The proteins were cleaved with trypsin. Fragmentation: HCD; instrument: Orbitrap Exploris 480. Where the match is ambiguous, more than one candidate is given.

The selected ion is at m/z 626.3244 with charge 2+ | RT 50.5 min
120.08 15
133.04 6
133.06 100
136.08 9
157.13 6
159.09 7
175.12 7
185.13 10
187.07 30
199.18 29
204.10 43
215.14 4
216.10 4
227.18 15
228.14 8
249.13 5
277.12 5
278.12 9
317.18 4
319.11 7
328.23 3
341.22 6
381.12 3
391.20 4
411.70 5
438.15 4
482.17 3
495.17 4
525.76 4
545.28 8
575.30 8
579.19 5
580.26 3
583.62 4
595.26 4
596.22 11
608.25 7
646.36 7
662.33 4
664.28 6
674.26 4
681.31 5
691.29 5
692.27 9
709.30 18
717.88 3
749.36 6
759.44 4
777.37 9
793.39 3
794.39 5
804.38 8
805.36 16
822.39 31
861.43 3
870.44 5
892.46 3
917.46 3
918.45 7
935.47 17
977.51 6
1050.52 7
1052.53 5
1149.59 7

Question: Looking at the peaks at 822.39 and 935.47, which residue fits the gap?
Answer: Delta = 113.08; match: leucine or isoleucine (L/I) (residue mass 113.08).

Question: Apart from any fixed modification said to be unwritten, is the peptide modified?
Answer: Yes, it has carbamidomethylation on C5.

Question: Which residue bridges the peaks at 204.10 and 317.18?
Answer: The two peaks differ by 113.08; this matches leucine or isoleucine (L/I), residue mass 113.08.

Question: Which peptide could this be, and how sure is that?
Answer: LITGC(+57.02)YNILAN
Reliability: confident, 99%

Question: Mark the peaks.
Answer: y1 at 133.06, y2 at 204.10, y3 at 317.18, b2 at 227.18, b3 at 328.23, b5 at 545.28, b7 at 822.39, b8 at 935.47, y2-NH3 at 187.07, b7-H2O at 804.38, b7-NH3 at 805.36, b8-H2O at 917.46, b8-NH3 at 918.45, a2 at 199.18, a7 at 794.39, internal-LA-CO at 157.13, internal-LA at 185.13, internal-IT at 215.14, internal-NI at 228.14, internal-YN at 278.12, internal-TGC(+57.02) at 319.11, internal-NIL at 341.22, internal-GC(+57.02)Y at 381.12, internal-YNI at 391.20, internal-C(+57.02)YN at 438.15, internal-TGC(+57.02)Y at 482.17, internal-GC(+57.02)YN at 495.17, Imm-C(cam) at 133.04, Imm-Y at 136.08

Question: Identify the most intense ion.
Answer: mz=133.06; ion=y1; description=the last residue (N), charge 1+

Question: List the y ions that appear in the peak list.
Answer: y1, y2 and y3.

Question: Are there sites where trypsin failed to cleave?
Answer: No missed cleavages.